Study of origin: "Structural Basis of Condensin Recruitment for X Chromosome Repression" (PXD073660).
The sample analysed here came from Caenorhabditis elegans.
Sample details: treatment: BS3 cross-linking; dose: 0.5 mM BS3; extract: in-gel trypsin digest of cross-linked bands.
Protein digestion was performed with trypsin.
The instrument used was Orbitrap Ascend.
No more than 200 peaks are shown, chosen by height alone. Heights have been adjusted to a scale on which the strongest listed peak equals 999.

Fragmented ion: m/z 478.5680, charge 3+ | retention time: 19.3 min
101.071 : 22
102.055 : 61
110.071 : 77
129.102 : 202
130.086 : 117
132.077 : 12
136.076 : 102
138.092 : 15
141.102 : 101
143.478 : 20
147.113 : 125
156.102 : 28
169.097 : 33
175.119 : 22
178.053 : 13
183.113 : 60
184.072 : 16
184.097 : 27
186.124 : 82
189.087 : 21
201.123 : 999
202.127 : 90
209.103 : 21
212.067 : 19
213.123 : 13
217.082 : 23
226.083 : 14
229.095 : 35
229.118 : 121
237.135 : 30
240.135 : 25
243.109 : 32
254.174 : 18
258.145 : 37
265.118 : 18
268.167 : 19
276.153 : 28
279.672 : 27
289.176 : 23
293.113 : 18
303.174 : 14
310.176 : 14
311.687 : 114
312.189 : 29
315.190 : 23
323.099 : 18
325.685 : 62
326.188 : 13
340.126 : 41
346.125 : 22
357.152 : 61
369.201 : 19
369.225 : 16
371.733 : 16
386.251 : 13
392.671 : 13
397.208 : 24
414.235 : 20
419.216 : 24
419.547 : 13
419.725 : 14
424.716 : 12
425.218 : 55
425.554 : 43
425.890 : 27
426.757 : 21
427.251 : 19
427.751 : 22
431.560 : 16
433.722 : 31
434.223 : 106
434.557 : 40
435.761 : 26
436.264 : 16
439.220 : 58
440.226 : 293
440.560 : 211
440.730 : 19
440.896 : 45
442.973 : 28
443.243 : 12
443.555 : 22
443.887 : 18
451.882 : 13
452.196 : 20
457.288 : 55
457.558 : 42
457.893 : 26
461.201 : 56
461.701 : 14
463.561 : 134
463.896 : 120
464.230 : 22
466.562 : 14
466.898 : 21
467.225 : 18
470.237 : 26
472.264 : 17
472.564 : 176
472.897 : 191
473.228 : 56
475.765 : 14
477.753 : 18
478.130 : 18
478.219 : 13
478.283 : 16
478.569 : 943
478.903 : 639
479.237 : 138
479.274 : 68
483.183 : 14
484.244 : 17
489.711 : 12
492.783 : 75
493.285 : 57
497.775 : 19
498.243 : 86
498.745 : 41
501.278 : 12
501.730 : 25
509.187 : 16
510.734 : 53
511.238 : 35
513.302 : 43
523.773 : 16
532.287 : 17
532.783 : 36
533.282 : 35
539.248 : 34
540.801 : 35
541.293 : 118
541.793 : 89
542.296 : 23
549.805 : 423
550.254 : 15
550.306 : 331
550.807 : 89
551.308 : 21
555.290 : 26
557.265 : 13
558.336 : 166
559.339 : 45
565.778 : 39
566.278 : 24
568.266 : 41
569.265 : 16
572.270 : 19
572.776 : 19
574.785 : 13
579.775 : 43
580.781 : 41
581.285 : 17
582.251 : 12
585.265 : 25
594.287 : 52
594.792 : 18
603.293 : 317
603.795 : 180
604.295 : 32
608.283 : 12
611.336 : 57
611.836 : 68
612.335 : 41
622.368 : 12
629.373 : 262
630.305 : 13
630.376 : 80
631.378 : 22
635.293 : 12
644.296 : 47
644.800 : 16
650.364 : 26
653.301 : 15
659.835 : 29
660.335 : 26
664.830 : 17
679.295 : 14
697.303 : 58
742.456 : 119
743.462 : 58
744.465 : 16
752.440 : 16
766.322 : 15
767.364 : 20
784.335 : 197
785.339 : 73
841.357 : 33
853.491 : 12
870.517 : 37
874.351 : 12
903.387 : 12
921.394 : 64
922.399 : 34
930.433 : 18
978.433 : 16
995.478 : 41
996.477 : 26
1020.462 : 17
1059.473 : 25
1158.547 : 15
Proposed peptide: DLK[Carbamidomethyl]VHSEEYEK 0.90
Mods: carbamidomethylation on K3
Calculated mass: 1432.6834 Da
Error: -0.9 ppm
Species: Caenorhabditis elegans
Precursor neutral mass: 1432.682 Da
Residues the ladder does not order: none
Explained peaks:
102.055 → imm E
110.071 → imm H
129.102 → y1-H2O
130.086 → y1-NH3
136.076 → imm Y
147.113 → y1
189.087 → int. SE-CO
201.123 → a2
202.127 → a2 M+1
217.082 → int. SE
229.118 → b2
237.135 → int. VH
258.145 → y2-H2O
265.118 → int. EY-CO
276.153 → y2
293.113 → int. EY
325.685 → b5²⁺
326.188 → b5²⁺ M+1
346.125 → int. SEE
369.201 → b6²⁺
392.671 → y6²⁺
397.208 → b3-NH3
414.235 → b3
424.716 → b7-H2O²⁺
433.722 → b7²⁺
439.220 → y3
440.226 → y10³⁺
440.560 → y10³⁺ M+1
440.896 → y10³⁺ M+2
452.196 → y7-H2O²⁺
461.201 → y7²⁺
461.701 → y7²⁺ M+1
472.564 → prec-H2O³⁺
472.897 → prec-NH3³⁺
473.228 → prec-NH3³⁺ M+1
478.569 → prec³⁺
478.903 → prec³⁺ M+1
479.237 → prec³⁺ M+2
483.183 → int. HSEE
498.243 → b8²⁺
498.745 → b8²⁺ M+1
501.730 → y8-H2O²⁺
509.187 → int. SEEY
510.734 → y8²⁺
511.238 → y8²⁺ M+1
513.302 → b4
550.254 → y4-H2O
568.266 → y4
569.265 → y4 M+1
579.775 → b9²⁺
594.287 → y9-H2O²⁺
594.792 → y9-H2O²⁺ M+1
603.293 → y9²⁺
603.795 → y9²⁺ M+1
604.295 → y9²⁺ M+2
622.368 → a5
635.293 → b10-H2O²⁺
644.296 → b10²⁺
644.800 → b10²⁺ M+1
650.364 → b5
659.835 → y10²⁺
660.335 → y10²⁺ M+1
679.295 → y5-H2O
697.303 → y5
766.322 → y6-H2O
784.335 → y6
785.339 → y6 M+1
903.387 → y7-H2O
921.394 → y7
922.399 → y7 M+1
995.478 → b8
996.477 → b8 M+1
1020.462 → y8
1158.547 → b9